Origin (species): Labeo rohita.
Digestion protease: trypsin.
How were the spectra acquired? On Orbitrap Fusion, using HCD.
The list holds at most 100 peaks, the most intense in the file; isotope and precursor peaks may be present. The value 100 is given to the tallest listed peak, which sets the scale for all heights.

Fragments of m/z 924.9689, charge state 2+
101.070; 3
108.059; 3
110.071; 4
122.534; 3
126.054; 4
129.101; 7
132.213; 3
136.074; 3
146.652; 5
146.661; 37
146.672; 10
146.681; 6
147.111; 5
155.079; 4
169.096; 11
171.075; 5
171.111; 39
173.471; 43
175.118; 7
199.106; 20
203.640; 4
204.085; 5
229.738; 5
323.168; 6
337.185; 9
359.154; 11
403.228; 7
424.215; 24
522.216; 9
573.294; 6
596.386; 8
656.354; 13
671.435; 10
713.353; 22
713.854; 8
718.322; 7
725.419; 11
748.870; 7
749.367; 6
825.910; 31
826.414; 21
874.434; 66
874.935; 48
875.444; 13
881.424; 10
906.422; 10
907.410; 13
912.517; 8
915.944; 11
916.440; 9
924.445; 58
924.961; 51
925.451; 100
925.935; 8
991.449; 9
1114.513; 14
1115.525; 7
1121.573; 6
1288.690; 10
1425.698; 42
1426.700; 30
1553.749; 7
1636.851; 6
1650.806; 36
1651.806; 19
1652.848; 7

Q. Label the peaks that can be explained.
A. 147.111: y1 +K; 596.386: y5; 725.419: y6 +E; 1114.513: y9 +NC(cam)D; 1425.698: y12 +PTI; 713.353: y12++; 748.870: y13++ +A; 1553.749: y14 +G; 1650.806: y15 +P; 825.910: y15++; 874.434: y16++ +P; 199.106: b2 +TP; 424.215: b5 +PGA; 129.101: y1-H2O; 991.449: b10-H2O; 171.111: a2; 915.944: precursor-H2O++; 924.961: precursor++; 155.079: internal PG; 169.096: internal AP; 323.168: internal PPGA; 713.854: y12++ M+1; 749.367: y13++ M+1; 826.414: y15++ M+1; 874.935: y16++ M+1; 875.444: y16++ M+2; 916.440: precursor-H2O++ M+1; 1115.525: y9 M+1; 1426.700: y12 M+1; 1651.806: y15 M+1

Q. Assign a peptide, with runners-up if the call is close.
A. TPPGAPTINC(cam)DEPVRPK
Confidence: confident, 99%

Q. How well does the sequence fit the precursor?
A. Computed m/z 924.9673, giving +1.8 ppm error.

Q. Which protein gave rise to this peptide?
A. Nidogen-2 isoform X1 (ROHU_011376, A0A498LTT6), residues 956 to 972; it is shared, with other genes numbering 1.

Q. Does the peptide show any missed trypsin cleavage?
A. No site was missed.

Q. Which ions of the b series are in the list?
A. b2 and b5.